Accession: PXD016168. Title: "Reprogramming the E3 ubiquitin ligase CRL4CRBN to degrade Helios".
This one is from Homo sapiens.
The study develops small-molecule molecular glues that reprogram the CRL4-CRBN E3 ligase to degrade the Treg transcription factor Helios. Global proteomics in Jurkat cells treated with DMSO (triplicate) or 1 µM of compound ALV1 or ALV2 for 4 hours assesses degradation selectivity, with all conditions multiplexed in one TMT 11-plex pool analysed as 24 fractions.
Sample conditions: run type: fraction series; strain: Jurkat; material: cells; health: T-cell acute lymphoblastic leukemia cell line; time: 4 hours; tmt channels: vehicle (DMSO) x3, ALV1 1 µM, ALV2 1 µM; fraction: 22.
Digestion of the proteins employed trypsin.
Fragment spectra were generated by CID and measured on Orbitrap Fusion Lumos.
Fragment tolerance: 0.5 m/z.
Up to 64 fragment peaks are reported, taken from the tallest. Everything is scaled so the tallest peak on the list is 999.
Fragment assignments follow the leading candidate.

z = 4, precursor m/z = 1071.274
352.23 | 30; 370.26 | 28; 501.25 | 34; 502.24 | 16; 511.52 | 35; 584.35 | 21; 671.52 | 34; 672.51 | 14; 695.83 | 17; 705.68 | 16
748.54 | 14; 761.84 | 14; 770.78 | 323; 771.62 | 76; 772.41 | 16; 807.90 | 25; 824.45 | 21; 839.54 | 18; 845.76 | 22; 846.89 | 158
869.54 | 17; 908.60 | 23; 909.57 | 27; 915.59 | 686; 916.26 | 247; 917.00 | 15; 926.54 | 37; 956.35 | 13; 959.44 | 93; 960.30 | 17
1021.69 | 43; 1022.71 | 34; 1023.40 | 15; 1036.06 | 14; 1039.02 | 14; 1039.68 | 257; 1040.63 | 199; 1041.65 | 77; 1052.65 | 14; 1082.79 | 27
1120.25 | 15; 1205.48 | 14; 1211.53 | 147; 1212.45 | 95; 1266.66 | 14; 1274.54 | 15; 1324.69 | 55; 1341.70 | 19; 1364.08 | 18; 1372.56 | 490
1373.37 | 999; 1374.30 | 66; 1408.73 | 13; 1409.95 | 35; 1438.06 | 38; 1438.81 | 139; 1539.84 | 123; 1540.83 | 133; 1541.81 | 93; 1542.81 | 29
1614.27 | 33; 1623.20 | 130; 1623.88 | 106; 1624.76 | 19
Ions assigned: y23^2+ (1211.53) | y23^3+ (807.90) | y26^2+ +PPQ (1372.56) | y26^3+ (915.59) | y27^2+ +M (1438.06) | b4 (584.35) | b5 +S (671.52) | b8 +PAS (926.54) | b9 +I (1039.68) | b14 (1539.84) | b14^2+ (770.78) | b8-H2O (908.60) | b9-H2O (1021.69) | b5 iso1 (672.51) | b9-H2O iso1 (1022.71) | b9 iso1 (1040.63) | b14 iso1 (1540.83)
Peptide matches:
#1 (tmt)-SGPISPASIPGSQMPPQPPGSQSESSSHPALSQSPMPQER | 90%
Modified residues: a TMT 6/10/11-plex tag on the N-terminus
Elemental formula: C178[13C]4H290N51[15N]O63S2
Calculated monoisotopic mass: 4281.0633 Da
Intensity explained: 47%
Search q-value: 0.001
Organism: Homo sapiens
Order not shown by the fragments: S1-I4, P6-S8, P10-Q13, P15-Q17, P18-R40